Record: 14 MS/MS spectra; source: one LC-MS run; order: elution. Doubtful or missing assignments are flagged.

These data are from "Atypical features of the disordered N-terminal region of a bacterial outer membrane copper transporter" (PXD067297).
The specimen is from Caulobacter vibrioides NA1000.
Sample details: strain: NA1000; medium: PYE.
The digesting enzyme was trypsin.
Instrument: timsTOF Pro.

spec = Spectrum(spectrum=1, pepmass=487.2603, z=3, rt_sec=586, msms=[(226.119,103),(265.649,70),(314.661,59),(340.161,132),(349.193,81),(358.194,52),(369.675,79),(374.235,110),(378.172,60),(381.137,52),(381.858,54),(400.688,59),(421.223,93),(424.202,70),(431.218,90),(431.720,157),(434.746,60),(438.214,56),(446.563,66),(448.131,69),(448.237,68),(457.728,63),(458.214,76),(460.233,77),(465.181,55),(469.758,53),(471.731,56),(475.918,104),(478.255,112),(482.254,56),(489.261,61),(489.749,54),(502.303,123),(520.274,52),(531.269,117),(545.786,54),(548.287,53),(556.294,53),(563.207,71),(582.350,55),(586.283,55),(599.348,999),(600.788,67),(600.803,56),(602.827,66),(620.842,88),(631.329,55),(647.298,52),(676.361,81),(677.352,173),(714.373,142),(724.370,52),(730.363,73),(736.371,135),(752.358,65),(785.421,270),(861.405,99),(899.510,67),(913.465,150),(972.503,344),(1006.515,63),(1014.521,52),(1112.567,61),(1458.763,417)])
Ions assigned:
| m/z | ion |
|---|---|
| 340.161 | int PQGG |
| 349.193 | b3 |
| 374.235 | y4 |
| 431.218 | b8^2+ |
| 448.237 | y9-18^2+ |
| 502.303 | y5 |
| 556.294 | y11^2+ |
| 599.348 | y6 |
| 600.788 | b12^2+ |
| 714.373 | y7 |
| 785.421 | y8 |
| 861.405 | b8 |
| 913.465 | y9 |
| 1014.521 | y10 |
Ranked matches: {"HT(-h2o)KPTQADPQGGIK": 0.75, "HTKPT(-h2o)QADPQGGIK": 0.10, "another sequence or form": 0.15}
Localization is not certain.

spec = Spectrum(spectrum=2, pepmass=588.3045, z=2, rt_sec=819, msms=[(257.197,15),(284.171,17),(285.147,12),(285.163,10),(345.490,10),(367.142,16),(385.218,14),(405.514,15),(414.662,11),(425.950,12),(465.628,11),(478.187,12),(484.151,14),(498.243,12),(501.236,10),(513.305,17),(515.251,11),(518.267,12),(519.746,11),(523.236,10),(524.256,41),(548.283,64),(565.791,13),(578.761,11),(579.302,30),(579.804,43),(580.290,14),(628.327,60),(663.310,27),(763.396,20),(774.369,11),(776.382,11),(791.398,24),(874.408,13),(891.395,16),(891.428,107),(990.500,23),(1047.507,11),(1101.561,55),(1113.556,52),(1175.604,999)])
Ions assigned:
| m/z | ion |
|---|---|
| 257.197 | a2 |
| 284.171 | y2 |
| 385.218 | y3 |
| 513.305 | b4 |
| 515.251 | b8^2+ |
| 548.283 | y4 |
| 579.302 | parent-18^2+ |
| 579.804 | parent-17^2+ |
| 628.327 | b5 |
| 663.310 | y5 |
| 763.396 | a6 |
| 774.369 | b6-17 |
| 776.382 | y6 |
| 791.398 | b6 |
| 874.408 | y7-17 |
| 891.428 | y7 |
| 990.500 | y8 |
| 1175.604 | parent |
Ranked matches: {"K(cam)VDIDYTHK": 0.45, "(cam)-KVDIDYTHK": 0.05, "another sequence or form": 0.50}
Localization is not certain.

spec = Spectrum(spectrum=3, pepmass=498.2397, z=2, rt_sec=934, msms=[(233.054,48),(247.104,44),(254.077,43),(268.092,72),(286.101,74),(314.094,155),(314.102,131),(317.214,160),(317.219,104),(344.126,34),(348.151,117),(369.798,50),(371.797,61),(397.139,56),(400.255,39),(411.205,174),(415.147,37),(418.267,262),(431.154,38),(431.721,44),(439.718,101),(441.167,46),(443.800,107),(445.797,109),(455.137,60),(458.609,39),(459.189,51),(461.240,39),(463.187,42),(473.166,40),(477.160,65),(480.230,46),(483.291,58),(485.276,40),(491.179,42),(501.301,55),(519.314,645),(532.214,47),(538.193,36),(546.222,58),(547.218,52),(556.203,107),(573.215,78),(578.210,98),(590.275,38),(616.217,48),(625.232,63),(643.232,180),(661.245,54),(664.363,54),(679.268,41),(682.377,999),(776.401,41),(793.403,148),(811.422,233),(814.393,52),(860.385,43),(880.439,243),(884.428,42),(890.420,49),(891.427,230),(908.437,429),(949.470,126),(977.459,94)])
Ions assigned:
| m/z | ion |
|---|---|
| 286.101 | a3 |
| 314.102 | b3 |
| 317.219 | y3 |
| 400.255 | y4-18 |
| 418.267 | y4 |
| 477.160 | b4 |
| 501.301 | y5-18 |
| 519.314 | y5 |
| 578.210 | b5 |
| 661.245 | b6-18 |
| 664.363 | y6-18 |
| 679.268 | b6 |
| 682.377 | y6 |
| 793.403 | y7-18 |
| 811.422 | y7 |
| 880.439 | y8-18 |
Ranked matches: {"N(-nh3)SEYTTIGK": 0.70, "another sequence or form": 0.30}

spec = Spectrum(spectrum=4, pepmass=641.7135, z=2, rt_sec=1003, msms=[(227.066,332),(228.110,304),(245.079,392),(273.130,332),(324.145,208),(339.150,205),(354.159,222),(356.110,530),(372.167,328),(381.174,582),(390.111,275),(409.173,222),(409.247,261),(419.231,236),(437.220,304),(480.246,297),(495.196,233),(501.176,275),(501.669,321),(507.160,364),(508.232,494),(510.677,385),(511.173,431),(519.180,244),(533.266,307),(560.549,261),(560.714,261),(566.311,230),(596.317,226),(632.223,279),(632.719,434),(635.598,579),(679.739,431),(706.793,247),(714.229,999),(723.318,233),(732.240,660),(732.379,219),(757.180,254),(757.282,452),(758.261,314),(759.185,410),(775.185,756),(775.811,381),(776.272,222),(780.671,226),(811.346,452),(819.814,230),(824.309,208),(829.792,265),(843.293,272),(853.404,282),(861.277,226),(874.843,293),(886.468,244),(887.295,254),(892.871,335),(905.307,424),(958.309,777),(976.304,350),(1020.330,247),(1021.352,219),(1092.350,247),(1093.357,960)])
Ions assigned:
| m/z | ion |
|---|---|
| 245.079 | y2-18 |
| 381.174 | a4 |
| 409.173 | b4 |
| 480.246 | a5 |
| 507.160 | y4 |
| 508.232 | b5 |
| 632.719 | parent-18^2+ |
| 757.180 | y6-18 |
| 758.261 | b7-18 |
| 775.185 | y6 |
| 776.272 | b7 |
| 887.295 | b8-18 |
| 905.307 | b8 |
| 1020.330 | b9 |
Ranked matches: {"STGYVDEEDED, carrying an aluminium ion in place of three protons (+23.958 Da) at an undetermined site": 0.90}

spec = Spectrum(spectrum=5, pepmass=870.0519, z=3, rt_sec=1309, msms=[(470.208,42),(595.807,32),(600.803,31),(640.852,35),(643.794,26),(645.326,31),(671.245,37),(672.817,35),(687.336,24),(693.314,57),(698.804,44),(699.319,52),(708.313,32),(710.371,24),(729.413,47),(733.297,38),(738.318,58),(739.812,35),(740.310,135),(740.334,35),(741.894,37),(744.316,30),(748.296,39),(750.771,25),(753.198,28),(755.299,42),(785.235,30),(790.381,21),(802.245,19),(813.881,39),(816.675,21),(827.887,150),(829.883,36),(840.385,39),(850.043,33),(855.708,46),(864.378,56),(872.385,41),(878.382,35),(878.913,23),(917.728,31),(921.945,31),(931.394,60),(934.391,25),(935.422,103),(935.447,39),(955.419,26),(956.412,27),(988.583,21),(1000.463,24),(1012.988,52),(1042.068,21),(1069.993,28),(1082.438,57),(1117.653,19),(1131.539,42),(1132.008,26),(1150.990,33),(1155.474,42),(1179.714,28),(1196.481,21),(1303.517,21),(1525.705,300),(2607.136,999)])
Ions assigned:
| m/z | ion |
|---|---|
| 470.208 | y3 |
| 733.297 | b6 |
| 738.318 | y6 |
| 827.887 | b16^2+ |
| 829.883 | y16-18^2+ |
| 931.394 | b8 |
| 935.422 | b18^2+ |
| 1082.438 | y9 |
| 1131.539 | y21^2+ |
| 1196.481 | b12-17 |
| 1525.705 | b15 |
Ranked matches: {"EDTC(cam)ARPTPGAGAQIETNPGNC(cam)YK isolated at M+1": 0.20, "EDTC(cam)ARPTPGAGAQIETN(deam)PGNC(cam)YK": 0.15, "EDTC(cam)ARPTPGAGAQIETNPGN(deam)C(cam)YK": 0.05, "another sequence or form": 0.60}

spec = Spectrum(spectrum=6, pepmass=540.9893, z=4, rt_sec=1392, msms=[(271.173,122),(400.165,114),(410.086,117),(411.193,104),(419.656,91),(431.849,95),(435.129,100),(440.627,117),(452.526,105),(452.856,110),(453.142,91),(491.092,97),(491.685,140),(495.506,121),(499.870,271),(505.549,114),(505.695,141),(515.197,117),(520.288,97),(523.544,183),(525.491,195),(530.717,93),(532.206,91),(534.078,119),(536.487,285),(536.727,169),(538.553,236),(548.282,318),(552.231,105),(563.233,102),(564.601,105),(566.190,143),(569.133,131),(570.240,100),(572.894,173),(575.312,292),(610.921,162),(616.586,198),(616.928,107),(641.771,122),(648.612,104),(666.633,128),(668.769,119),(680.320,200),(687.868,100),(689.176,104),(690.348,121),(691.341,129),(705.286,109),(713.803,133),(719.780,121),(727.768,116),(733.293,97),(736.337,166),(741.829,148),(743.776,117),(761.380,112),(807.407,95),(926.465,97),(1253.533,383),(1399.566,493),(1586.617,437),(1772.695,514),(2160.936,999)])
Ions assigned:
| m/z | ion |
|---|---|
| 271.173 | y2-17 |
| 520.288 | a4 |
| 536.487 | parent-18^4+ |
| 536.727 | parent-17^4+ |
| 548.282 | b4 |
| 570.240 | y10^2+ |
| 575.312 | y5 |
| 666.633 | y18^3+ |
| 668.769 | y12-18^2+ |
| 690.348 | y6 |
| 733.293 | y14-17^2+ |
| 736.337 | b6 |
| 741.829 | y14^2+ |
| 761.380 | y7 |
| 1253.533 | y11 |
| 1586.617 | b14 |
| 1772.695 | b16 |
| 2160.936 | parent |
Ranked matches: {"YREVMGATNPENADEGTIR with a potassium ion in place of a proton (+37.956 Da); the site is not settled": 0.90}

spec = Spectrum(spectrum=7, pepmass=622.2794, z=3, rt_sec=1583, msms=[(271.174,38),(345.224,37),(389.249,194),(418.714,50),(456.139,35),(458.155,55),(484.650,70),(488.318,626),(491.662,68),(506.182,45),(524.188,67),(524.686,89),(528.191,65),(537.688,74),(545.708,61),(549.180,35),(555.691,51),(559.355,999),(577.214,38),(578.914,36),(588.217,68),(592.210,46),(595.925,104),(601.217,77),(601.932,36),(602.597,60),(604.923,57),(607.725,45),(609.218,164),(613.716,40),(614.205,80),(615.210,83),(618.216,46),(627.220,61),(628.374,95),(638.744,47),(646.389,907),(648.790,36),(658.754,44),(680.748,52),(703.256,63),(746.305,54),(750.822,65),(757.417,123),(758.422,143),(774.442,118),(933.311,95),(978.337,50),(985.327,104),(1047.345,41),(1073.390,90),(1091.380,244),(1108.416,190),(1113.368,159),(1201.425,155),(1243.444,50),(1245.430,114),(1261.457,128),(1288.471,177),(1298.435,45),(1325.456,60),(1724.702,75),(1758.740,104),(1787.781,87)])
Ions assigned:
| m/z | ion |
|---|---|
| 271.174 | y2-17 |
| 389.249 | y3 |
| 488.318 | y4 |
| 559.355 | y5 |
| 628.374 | y6-18 |
| 646.389 | y6 |
| 648.790 | y12-18^2+ |
| 757.417 | y7-17 |
| 774.442 | y7 |
| 1091.380 | b10 |
| 1201.425 | b11-18 |
| 1288.471 | b12-18 |
Ranked matches: {"SQTFSTADDNQSAVTIR + an aluminium ion in place of three protons (+23.958 Da) (site open)": 0.40, "another sequence or form": 0.60}

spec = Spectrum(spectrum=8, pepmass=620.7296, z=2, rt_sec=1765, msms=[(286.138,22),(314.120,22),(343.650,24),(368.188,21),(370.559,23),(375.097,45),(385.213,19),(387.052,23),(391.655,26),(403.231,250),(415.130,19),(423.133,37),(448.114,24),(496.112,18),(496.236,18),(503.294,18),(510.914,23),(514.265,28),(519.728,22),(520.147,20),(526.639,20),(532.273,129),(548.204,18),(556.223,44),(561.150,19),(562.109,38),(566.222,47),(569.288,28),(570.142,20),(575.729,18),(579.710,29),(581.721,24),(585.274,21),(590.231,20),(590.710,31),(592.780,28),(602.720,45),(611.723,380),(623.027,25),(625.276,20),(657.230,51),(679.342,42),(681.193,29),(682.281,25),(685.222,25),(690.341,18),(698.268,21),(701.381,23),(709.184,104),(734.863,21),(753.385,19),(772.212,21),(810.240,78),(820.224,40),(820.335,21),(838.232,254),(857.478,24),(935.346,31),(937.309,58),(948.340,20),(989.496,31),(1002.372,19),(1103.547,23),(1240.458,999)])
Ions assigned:
| m/z | ion |
|---|---|
| 385.213 | y3-18 |
| 403.231 | y3 |
| 423.133 | b3 |
| 514.265 | y4-18 |
| 532.273 | y4 |
| 562.109 | b4 |
| 611.723 | parent-18^2+ |
| 679.342 | y5 |
| 681.193 | a5 |
| 709.184 | b5 |
| 810.240 | a6 |
| 820.224 | b6-18 |
| 838.232 | b6 |
| 937.309 | b7 |
| 1240.458 | parent |
Ranked matches: {"FC(cam)DDFEVER with an aluminium ion in place of three protons (+23.958 Da); the site is not settled": 0.90}

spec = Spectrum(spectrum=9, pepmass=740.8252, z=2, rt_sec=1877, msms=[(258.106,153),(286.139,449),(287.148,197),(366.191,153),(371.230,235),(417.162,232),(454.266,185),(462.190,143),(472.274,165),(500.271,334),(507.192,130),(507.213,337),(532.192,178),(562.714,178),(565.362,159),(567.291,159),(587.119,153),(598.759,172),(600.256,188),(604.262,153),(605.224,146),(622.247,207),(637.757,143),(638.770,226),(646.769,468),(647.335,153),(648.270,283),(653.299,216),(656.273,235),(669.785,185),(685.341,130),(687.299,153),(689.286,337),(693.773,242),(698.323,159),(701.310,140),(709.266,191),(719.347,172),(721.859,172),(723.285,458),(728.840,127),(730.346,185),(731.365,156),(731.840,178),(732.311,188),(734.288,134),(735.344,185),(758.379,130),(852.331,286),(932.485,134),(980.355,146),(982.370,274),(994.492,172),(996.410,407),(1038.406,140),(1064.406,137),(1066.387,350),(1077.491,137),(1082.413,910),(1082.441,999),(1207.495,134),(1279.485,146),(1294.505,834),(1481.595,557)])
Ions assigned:
| m/z | ion |
|---|---|
| 286.139 | b3 |
| 472.274 | a5 |
| 500.271 | b5 |
| 605.224 | y6-17 |
| 622.247 | y6 |
| 723.285 | y7 |
| 732.311 | parent-17^2+ |
| 852.331 | y8 |
| 996.410 | b9 |
| 1064.406 | y10-18 |
| 1082.413 | y10 |
| 1207.495 | b11 |
Ranked matches: {"GIDITEETDPNSPA with a sodium ion in place of a proton (+21.982 Da); the site is not settled": 0.90}

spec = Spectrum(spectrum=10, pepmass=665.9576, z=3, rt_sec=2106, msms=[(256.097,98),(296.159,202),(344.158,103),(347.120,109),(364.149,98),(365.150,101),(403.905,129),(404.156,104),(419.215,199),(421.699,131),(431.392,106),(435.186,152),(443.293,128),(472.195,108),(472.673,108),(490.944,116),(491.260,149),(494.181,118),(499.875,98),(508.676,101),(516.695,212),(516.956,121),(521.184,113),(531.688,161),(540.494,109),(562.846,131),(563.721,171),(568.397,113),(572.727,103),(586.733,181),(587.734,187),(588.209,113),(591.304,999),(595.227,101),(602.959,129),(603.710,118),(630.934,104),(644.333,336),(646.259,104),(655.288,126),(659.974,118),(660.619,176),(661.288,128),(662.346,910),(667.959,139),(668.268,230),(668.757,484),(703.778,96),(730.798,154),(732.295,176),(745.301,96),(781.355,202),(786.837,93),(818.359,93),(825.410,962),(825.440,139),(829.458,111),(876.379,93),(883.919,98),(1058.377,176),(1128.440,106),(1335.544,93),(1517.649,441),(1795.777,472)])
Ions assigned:
| m/z | ion |
|---|---|
| 296.159 | y6^2+ |
| 344.158 | int ATGN |
| 364.149 | b3 |
| 435.186 | b4 |
| 591.304 | y6 |
| 644.333 | y7-18 |
| 662.346 | y7 |
| 825.410 | y8 |
| 1058.377 | b10 |
| 1795.777 | y17 |
Ranked matches: {"AEYAVSPDTAIYATATGNK plus an iron(III) ion in place of three protons (+52.911 Da), site not determined": 0.40, "another sequence or form": 0.60}

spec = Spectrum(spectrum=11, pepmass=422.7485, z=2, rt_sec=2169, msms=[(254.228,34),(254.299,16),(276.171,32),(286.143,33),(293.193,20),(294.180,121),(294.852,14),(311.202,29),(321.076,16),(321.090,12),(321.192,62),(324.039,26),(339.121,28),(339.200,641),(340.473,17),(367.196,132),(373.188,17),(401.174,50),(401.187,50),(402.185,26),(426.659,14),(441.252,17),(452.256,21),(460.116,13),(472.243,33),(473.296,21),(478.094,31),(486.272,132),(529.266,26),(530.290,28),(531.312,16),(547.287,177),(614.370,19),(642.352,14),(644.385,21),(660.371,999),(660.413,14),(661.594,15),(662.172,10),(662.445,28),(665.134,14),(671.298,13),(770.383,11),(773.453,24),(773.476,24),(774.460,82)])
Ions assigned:
| m/z | ion |
|---|---|
| 276.171 | y2-18 |
| 294.180 | y2 |
| 367.196 | int ID(-h2o)GV |
| 452.256 | b5 |
| 547.287 | y5 |
| 642.352 | y6-18 |
| 660.371 | y6 |
| 773.453 | y7 |
Ranked matches: {"AIID(-h2o)GVFK": 0.85, "another sequence or form": 0.15}
Modified residues: dehydration on D4 | Precursor mass error: -3.5 ppm | Intensity explained: 48%

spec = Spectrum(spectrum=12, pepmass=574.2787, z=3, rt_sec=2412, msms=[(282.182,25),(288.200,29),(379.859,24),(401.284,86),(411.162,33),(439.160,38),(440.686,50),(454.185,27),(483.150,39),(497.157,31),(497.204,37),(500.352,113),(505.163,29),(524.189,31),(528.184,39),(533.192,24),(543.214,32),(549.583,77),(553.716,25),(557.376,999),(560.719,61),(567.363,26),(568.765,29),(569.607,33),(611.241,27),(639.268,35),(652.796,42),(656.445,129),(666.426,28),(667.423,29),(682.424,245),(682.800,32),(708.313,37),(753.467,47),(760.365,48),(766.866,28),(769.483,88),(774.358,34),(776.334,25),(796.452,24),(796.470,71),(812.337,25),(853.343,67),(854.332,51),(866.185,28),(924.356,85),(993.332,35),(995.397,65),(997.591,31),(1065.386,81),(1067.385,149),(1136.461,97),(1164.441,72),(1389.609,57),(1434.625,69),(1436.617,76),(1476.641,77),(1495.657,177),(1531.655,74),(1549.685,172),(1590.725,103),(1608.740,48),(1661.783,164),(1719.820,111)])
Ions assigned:
| m/z | ion |
|---|---|
| 288.200 | y2 |
| 401.284 | y3 |
| 500.352 | y4 |
| 505.163 | b4-18 |
| 557.376 | y5 |
| 656.445 | y6 |
| 753.467 | y7-17 |
| 1065.386 | b10 |
| 1164.441 | b11 |
| 1476.641 | y14-18 |
| 1590.725 | y15-17 |
Ranked matches: {"LLDQGQAGDNVGVLLR, carrying an iron(III) ion in place of three protons (+52.911 Da) at an undetermined site": 0.40, "another sequence or form": 0.60}

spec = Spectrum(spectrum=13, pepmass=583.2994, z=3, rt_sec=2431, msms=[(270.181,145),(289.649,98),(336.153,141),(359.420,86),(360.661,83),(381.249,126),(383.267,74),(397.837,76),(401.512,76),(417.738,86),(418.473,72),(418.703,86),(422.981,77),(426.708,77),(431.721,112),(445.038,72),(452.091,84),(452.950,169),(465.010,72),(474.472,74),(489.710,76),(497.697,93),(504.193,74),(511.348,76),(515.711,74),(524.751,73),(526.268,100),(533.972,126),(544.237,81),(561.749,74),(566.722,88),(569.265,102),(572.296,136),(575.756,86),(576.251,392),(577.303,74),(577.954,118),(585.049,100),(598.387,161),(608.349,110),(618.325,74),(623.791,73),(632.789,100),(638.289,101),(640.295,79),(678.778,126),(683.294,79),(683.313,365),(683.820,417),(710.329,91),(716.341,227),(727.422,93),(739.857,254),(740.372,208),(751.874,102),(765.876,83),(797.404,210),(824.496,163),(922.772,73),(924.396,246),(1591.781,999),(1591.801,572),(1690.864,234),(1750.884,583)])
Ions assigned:
| m/z | ion |
|---|---|
| 270.181 | b3 |
| 381.249 | int PLAV |
| 383.267 | b4 |
| 524.751 | y10^2+ |
| 577.303 | parent-18^3+ |
| 598.387 | y6 |
| 623.791 | y12-18^2+ |
| 632.789 | y12^2+ |
| 683.313 | y13^2+ |
| 683.820 | y13^2+ iso1 |
| 727.422 | y7 |
| 739.857 | y14^2+ |
| 824.496 | y8 |
| 924.396 | b9 |
| 1591.801 | y15 |
| 1690.864 | y16 |
Ranked matches: {"GVLITTDADPEPLAVAK + a potassium ion in place of a proton (+37.956 Da) (site open)": 0.90}

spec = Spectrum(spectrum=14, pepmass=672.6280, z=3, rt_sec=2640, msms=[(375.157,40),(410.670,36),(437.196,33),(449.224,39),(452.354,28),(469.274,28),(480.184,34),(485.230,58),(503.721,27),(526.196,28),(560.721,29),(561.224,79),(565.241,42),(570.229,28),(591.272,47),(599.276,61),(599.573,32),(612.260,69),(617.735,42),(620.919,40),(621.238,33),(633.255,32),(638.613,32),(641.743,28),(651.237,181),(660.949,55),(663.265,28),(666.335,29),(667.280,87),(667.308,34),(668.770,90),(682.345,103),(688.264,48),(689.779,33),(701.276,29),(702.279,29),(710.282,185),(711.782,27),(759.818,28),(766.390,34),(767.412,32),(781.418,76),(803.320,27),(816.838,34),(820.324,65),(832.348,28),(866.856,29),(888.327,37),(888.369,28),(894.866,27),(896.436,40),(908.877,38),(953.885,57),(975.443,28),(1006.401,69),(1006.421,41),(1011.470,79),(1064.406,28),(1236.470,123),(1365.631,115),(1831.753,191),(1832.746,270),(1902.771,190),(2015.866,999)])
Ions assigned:
| m/z | ion |
|---|---|
| 599.276 | y10^2+ |
| 651.237 | b6 |
| 682.345 | y6 |
| 781.418 | y7 |
| 896.436 | y8 |
| 1011.470 | y9 |
| 1365.631 | y12 |
| 1831.753 | y16 |
| 1832.746 | y16 iso1 |
| 1902.771 | y17 |
| 2015.866 | parent |
Ranked matches: {"LAGQEVPAWDDVETSFAK plus an iron(III) ion in place of three protons (+52.911 Da), site not determined": 0.40, "another sequence or form": 0.60}